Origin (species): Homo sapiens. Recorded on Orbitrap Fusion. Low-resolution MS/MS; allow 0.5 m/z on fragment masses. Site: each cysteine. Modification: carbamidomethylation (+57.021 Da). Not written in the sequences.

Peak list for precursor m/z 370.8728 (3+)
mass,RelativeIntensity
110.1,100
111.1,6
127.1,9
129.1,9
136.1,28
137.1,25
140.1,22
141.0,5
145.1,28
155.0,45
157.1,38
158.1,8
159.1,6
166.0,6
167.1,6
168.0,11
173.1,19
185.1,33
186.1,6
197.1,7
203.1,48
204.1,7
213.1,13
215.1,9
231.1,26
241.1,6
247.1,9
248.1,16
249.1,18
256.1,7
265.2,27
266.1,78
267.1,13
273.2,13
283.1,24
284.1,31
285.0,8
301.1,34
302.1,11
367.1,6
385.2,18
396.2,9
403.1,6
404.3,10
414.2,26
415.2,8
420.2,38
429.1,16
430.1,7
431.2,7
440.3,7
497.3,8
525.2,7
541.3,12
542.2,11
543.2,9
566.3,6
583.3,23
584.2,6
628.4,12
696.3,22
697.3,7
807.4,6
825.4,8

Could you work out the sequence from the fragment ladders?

A neutral mass of 1109.597 Da follows from the precursor at m/z 370.8728 with charge 3+.

y ions read from the C-terminal end; the starting point is water plus a proton (19.018):
y 155.0: +136.0 = a gap of unknown composition
y 283.1: +128.1 = K/Q
y 420.2: +137.1 = H
y 583.3: +163.1 = Y
y 696.3: +113.0 = L/I
y 825.4: +129.1 = E
Step from the last y ion to MH+: 285.2 = a mass that would fit E + R, or V + W

That gives <gap 285.2>ELYH(K/Q)<gap 136.0>; these steps do not settle the rest. Each L may be isoleucine.

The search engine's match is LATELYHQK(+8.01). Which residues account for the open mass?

LAT weighs 285.169, for the gap of 285.2.
K(+8.01) weighs 136.109, for the gap of 136.0.
Calculated mass 1109.596 Da; observed 1109.597 Da.

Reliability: confident
Annotation: H immonium (110.1), y2-NH3 (266.1), y1 (155.0), y3 (420.2), a2 (157.1), b2 (185.1), Y immonium (136.1), y2 (283.1), y4 (583.3), y5 (696.3), y6-H2O 2+ (404.3), y6 (825.4), y5 isotope (697.3), y4-NH3 (566.3), y3-NH3 (403.1), y4 isotope (584.2), y6-H2O (807.4)